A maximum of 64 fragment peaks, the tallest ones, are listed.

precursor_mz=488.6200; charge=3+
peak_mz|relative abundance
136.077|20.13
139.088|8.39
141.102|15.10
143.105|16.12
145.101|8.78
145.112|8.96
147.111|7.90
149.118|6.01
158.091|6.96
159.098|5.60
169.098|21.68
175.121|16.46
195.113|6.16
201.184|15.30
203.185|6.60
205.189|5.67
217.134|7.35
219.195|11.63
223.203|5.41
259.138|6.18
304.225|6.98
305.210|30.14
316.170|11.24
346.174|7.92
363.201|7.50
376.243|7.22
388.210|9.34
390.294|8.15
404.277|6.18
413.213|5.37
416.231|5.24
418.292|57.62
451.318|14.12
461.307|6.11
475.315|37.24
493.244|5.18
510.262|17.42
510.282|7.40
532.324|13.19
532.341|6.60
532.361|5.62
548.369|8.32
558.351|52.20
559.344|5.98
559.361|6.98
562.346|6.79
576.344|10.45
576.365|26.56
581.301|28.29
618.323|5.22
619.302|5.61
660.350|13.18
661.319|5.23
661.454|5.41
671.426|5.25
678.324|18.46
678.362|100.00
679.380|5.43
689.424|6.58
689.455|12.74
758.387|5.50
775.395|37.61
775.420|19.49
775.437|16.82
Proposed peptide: (itraq8)-LGTLPPAFSTR
Conf.: confident
Alternative assignments: n/a
Modifications: an iTRAQ 8-plex tag on the N-terminus
Precursor error: -4.7 ppm
Intensity explained: 57%
Backbone bonds with an ion: 9 of 10
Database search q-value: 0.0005
Protein match: Staphylococcal nuclease domain-containing protein (SND1, A0ABI7WSD9)
Neutral mass: 1462.838 Da
Residues the ladder does not order: S9-T10
Annotation: 678.362 [y_6], 418.292 [b_1], 558.351 [b_3-18], 475.315 [b_2], 581.301 [y_5], 576.365 [b_3], 169.098 [PA internal], 775.420 [y_7], 510.262 [y_4], 175.121 [y_1], 141.102 [PA-28 internal], 660.350 [y_6-18], 689.455 [b_4], 316.170 [PAF internal], 388.210 [y_7^2], 548.369 [a_3], 390.294 [a_1], 346.174 [y_3-17], 363.201 [y_3], 158.091 [y_1-17], 259.138 [y_2-17], 195.113 [PP internal], 758.387 [y_7-17], 661.454 [a_4], 661.319 [y_6-17], 493.244 [y_4-17]

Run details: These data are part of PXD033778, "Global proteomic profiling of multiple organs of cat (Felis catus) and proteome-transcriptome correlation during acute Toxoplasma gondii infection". Sample organism: Felis catus. Recorded for this sample: time: 7 days post-infection. Digest: trypsin. The measurements were made on TripleTOF 5600.